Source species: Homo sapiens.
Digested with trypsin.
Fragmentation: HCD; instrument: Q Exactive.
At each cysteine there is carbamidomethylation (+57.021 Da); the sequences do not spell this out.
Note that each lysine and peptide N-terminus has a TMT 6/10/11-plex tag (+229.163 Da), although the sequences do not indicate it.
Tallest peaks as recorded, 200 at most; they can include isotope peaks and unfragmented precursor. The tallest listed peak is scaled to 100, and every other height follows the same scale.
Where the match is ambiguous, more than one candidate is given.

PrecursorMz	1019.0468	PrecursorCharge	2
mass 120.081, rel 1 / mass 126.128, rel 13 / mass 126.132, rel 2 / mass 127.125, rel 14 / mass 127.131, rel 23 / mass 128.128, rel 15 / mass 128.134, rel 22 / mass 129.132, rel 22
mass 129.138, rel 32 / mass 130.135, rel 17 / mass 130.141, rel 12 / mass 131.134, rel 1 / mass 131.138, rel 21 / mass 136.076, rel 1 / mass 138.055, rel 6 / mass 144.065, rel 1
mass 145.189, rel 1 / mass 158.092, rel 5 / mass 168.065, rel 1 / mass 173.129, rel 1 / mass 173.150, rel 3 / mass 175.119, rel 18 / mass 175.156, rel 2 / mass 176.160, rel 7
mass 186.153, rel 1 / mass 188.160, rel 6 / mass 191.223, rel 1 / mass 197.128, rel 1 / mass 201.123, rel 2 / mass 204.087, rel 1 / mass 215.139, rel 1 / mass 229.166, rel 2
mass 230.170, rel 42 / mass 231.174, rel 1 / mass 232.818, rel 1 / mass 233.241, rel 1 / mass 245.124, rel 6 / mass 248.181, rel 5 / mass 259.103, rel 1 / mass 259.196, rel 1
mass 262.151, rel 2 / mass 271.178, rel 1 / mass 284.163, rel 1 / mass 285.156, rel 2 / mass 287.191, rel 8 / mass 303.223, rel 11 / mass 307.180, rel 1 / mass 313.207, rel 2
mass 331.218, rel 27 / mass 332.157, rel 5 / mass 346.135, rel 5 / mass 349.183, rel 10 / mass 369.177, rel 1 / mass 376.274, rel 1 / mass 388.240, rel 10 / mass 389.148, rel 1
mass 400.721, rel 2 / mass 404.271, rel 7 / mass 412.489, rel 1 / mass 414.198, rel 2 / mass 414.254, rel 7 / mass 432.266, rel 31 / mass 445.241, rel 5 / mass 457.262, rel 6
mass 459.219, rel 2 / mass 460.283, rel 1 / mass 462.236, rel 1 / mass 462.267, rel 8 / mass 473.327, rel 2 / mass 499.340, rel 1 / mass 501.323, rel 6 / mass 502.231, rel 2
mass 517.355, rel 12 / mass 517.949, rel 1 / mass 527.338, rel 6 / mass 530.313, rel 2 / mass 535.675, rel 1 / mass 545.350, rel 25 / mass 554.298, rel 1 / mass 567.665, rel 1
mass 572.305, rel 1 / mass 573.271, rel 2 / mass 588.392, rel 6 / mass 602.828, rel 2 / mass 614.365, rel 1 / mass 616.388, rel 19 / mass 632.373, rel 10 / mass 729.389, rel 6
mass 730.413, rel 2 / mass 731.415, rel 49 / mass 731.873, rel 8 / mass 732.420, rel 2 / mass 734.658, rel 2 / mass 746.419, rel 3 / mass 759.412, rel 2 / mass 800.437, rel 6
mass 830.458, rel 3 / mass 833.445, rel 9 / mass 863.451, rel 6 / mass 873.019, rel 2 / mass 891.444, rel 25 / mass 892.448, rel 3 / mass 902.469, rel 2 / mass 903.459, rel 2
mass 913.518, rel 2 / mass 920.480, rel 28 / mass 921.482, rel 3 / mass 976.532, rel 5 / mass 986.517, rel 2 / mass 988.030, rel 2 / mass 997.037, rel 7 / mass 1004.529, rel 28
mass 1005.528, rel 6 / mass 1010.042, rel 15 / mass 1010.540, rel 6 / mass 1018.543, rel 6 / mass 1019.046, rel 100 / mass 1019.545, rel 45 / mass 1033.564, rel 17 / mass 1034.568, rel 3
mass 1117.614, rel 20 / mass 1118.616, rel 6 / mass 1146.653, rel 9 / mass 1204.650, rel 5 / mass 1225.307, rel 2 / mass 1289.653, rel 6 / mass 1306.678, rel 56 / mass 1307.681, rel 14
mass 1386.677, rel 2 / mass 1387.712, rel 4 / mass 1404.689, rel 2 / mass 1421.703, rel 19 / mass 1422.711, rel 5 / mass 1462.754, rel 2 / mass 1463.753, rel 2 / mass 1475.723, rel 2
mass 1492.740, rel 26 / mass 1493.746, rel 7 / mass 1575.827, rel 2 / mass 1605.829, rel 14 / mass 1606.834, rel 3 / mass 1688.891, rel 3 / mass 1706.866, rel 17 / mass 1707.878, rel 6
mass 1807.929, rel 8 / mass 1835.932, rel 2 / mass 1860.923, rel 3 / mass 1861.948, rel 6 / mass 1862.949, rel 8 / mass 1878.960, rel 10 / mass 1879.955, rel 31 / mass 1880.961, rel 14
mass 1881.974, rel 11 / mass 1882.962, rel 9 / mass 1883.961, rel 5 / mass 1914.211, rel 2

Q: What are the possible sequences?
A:
1) TTLADCLISSNGIISSR [99%]

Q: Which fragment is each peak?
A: prec++ = 1019.046, y12+ = 1306.678, b5+ = 731.415, prec++ iso1 = 1019.545, intact tag = 230.170, tag reporter = 129.138, b2+ = 432.266, y9+ = 920.480, b7+ = 1004.529, b1+ = 331.218, y14+ = 1492.740, b6+ = 891.444, b3+ = 545.350, tag reporter = 127.131, tag reporter = 129.132, tag reporter = 128.134, tag reporter = 131.138, b8+ = 1117.614, b4+ = 616.388, y13+ = 1421.703, y1+ = 175.119, tag reporter = 130.135, y10+ = 1033.564, y16+ = 1706.866, prec-H2O++ = 1010.042, tag reporter = 128.128, y15+ = 1605.829, y12+ iso1 = 1307.681, tag reporter = 127.125, tag reporter = 126.128, tag reporter = 130.141, a3+ = 517.355, a1+ = 303.223, y3+ = 349.183, y6+ = 632.373, y11+ = 1146.653, y8+ = 833.445, y4+ = 462.267, y14+ iso1 = 1493.746, b2-H2O+ = 414.254, a2+ = 404.271, a6+ = 863.451, y12-NH3+ = 1289.653, y16+ iso1 = 1707.878, y2-NH3+ = 245.124, b8+ iso1 = 1118.616, a4+ = 588.392, b3-H2O+ = 527.338, y7-NH3+ = 729.389, b7+ iso1 = 1005.528, prec-H2O++ iso1 = 1010.540, SSNG internal = 346.135, y4-NH3+ = 445.241, y3-NH3+ = 332.157, a7+ = 976.532, y1-NH3+ = 158.092, y13+ iso1 = 1422.711, b9+ = 1204.650, b11-H2O+ = 1387.712, y9+ iso1 = 921.482, y15+ iso1 = 1606.834, y7+ = 746.419, y10+ iso1 = 1034.568, b6+ iso1 = 892.448, b13+ = 1575.827, y2+ = 262.151, y9-NH3+ = 903.459, b5+ iso1 = 732.420, y14-NH3+ = 1475.723, NGI internal = 285.156, y9-H2O+ = 902.469, IS internal = 201.123, b7-H2O+ = 986.517, y13-NH3+ = 1404.689, DCLI internal = 502.231, tag reporter = 126.132, y6-H2O+ = 614.365, tag reporter = 131.134, DCL internal = 389.148, intact tag iso1 = 231.174, TL internal = 215.139, IS-CO internal = 173.129, SNG internal = 259.103, TL-H2O internal = 197.128

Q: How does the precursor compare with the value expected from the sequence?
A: Expected m/z 1019.0460; deviation +0.8 ppm.